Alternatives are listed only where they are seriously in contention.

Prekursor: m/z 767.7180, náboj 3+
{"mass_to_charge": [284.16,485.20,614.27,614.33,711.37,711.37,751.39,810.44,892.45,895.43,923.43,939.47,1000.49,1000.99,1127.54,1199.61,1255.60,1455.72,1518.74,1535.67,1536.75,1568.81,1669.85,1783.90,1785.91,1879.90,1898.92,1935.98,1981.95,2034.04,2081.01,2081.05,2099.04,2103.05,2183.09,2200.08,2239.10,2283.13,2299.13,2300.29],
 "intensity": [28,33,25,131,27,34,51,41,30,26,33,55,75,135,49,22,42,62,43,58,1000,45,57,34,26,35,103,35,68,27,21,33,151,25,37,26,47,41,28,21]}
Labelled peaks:
2099.04: y(19)
1000.99: y(18)++ isotope
1898.92: y(17)
1000.49: y(18)++
1981.95: y(18)-H2O
1455.72: y(13)
1669.85: y(15)
939.47: y(8)
1127.54: y(10)
1568.81: y(14)
1255.60: y(11)
810.44: y(7)
1935.98: y(18)-CH4SO
711.37: y(6)
1783.90: y(16)
892.45: y(16)++
284.16: b(3)-H2O
2200.08: y(20)
614.27: b(6)-H2O
2081.01: y(19)-H2O
Likeliest peptide: TTVTDNTLSLQGMEVSM[Oxidation]TTKK
Conf.: near certain, 99%
Modifications: oxidation on M17
Precursor error: +3.6 ppm
Matched intensity: 39%
Cleavages seen: 13 of 20
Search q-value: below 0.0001

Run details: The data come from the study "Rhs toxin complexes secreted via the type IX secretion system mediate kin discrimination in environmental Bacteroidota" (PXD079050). Biological source: Chryseobacterium nematophagum. Proteins were proteolysed with trypsin. What were the spectra measured on? timsTOF HT.